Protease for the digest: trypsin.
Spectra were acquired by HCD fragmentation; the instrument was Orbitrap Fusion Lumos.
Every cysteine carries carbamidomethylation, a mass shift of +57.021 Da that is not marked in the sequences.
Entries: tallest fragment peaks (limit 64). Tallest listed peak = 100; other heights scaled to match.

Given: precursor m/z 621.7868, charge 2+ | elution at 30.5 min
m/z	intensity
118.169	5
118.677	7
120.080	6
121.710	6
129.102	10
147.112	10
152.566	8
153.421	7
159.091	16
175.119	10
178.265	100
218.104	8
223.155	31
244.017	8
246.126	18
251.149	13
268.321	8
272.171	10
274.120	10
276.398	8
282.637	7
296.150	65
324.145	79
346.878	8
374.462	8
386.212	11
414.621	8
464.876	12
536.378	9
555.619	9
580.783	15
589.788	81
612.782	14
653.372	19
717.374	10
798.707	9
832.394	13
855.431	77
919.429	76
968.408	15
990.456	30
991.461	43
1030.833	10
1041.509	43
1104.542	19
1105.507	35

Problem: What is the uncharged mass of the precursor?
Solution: 1241.559 Da, which is the difference m/z − 1.00728 multiplied by 2.

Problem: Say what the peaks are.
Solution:
| m/z | ion |
|---|---|
| 159.09 | imm(W) |
| 175.12 | y1 |
| 272.17 | y2 |
| 296.15 | a2 |
| 324.15 | b2 |
| 386.21 | y3 |
| 589.79 | p-CH4SO^2 |
| 612.78 | p-H2O^2 |
| 653.37 | y6-CH4SO |
| 717.37 | y6 |
| 832.39 | y7 |
| 855.43 | y8-CH4SO |
| 919.43 | y8 |
| 1041.51 | y9-CH4SO |
| 1105.51 | y9 |

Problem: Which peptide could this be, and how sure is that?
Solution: {"HWSDM(+15.99)LANPR": "very strong"}